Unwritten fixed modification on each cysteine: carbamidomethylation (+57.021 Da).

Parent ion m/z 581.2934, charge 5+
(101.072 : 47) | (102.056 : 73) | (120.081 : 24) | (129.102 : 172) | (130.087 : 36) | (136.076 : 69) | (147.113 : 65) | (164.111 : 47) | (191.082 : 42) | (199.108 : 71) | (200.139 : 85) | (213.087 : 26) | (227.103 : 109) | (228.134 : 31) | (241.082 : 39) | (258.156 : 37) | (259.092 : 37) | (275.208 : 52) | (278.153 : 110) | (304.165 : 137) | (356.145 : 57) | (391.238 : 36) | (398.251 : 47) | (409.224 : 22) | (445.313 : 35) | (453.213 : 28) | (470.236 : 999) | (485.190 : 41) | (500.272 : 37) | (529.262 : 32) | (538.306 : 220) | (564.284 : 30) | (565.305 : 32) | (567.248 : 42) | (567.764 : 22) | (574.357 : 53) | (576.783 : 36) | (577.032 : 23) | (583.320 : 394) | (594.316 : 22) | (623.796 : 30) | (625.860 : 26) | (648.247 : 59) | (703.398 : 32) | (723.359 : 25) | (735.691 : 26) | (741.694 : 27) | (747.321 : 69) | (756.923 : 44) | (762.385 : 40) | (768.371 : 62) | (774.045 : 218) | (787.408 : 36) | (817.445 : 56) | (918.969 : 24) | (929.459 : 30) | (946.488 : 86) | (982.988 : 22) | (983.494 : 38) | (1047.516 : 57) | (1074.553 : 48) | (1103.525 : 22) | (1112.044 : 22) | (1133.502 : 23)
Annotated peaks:
147.113 → y1
275.208 → y2
445.313 → y4
574.357 → y5
703.398 → y6
817.445 → y7
409.224 → y7(2+)
946.488 → y8
1074.553 → y9
594.316 → y10(2+)
723.359 → y12(2+)
787.408 → y13(2+)
982.988 → y16(2+)
1047.516 → y17(2+)
1112.044 → y18(2+)
741.694 → y18(3+)
774.045 → y19(3+)
258.156 → b2
470.236 → b4
583.320 → b5
129.102 → y1-18
130.087 → y1-17
929.459 → y8-17
529.262 → y9-17(2+)
1103.525 → y18-17(2+)
453.213 → b4-17
565.305 → b5-18
199.108 → TP internal
213.087 → PD internal
227.103 → PE internal
241.082 → EE-18 internal
259.092 → EE internal
356.145 → PEE internal
485.190 → PEEE internal
500.272 → KEEI internal
648.247 → PEEEY internal
747.321 → PEEEYV internal
101.072 → immonium Q
102.056 → immonium E
136.076 → immonium Y
983.494 → y16(2+)+i
What it could be:
  RTPDLPEEEYVKEEIQENEEAVKK | secure, 99%
Mods: none
Calculated mass: 2901.4244 Da
Precursor mass error: +2.2 ppm
Cleavages seen: 17 of 23
Species: Homo sapiens
Observed mass: 2901.431 Da
Order not shown by the fragments: R1-T2, P3-D4, E9-V11, A21-V22

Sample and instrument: Source organism: Homo sapiens. enzyme=trypsin. Fragmentation method: HCD.